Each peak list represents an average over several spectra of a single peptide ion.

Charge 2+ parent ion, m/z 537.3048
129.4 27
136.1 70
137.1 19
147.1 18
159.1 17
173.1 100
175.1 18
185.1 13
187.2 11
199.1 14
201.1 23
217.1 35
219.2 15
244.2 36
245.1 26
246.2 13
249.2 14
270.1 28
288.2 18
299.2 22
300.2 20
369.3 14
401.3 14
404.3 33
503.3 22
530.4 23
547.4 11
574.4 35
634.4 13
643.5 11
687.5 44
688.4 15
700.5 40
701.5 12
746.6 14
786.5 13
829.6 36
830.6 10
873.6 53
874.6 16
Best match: SISVIAVC[Carbamidomethyl]PK (confidence 99%)
Intensity explained: 48%; Backbone bonds with an ion: 8 of 9; Order taken from the database: S1-I2
Interpreted peaks: 147.1 is y1, 244.2 is y2, 404.3 is y3, 503.3 is y4, 574.4 is y5, 687.5 is y6, 786.5 is y7, 873.6 is y8, 201.1 is b2, 288.2 is b3, 270.1 is b3-H2O, 369.3 is b4-H2O, 173.1 is a2, 688.4 is y6 iso1, 874.6 is y8 iso1

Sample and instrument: This one is from Zea mays. Fragmentation method: HCD. Low-resolution MS/MS; allow 0.5 m/z on fragment masses.